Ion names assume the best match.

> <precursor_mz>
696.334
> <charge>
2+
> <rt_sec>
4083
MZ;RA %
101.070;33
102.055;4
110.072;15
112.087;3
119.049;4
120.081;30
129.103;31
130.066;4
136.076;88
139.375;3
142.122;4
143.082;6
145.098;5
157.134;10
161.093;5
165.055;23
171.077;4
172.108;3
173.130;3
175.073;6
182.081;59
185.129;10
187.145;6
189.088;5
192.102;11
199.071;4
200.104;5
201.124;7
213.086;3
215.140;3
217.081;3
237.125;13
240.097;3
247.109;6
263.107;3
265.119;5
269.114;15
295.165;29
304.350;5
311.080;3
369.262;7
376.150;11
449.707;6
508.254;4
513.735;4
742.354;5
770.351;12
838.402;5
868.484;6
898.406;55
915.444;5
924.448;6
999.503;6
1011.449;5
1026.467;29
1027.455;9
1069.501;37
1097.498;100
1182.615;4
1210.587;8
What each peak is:
182.081 y1
295.165 y2
189.088 b2
508.254 b4
770.351 b6
898.406 b7
449.707 b7++
1026.467 b8
513.735 b8++
1097.498 b9
1210.587 b10
171.077 b2-H2O
161.093 a2
742.354 a6
1069.501 a9
157.134 internal AL-CO
172.108 internal QA-CO
185.129 internal AL
200.104 internal QA
237.125 internal TY-CO
247.109 internal TY-H2O
265.119 internal TY
101.070 Q immonium
112.087 R-NH3 immonium
120.081 F immonium
136.076 Y immonium
Top candidate: STYRDFQQALY, probability 0.99
Molecular formula: C63H90N16O20
Monoisotopic mass: 1390.6517 Da
Backbone bonds with an ion: 7 of 10
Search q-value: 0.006
Protein: THO complex subunit 2 (THOC2, Q8NI27)
Location: 40-50
Organism: Homo sapiens
Order not fixed by the main ion series: S1-T2, Y3-R4, D5-F6

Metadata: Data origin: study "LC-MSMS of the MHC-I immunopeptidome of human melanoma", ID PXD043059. The sample was prepared from Homo sapiens. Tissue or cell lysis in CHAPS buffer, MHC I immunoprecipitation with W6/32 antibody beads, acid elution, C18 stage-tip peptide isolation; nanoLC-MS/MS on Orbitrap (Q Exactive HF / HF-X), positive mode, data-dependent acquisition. Recorded for this sample: extract: MHC class I immunoprecipitated peptides. These peptides were analyzed without prior protease digestion.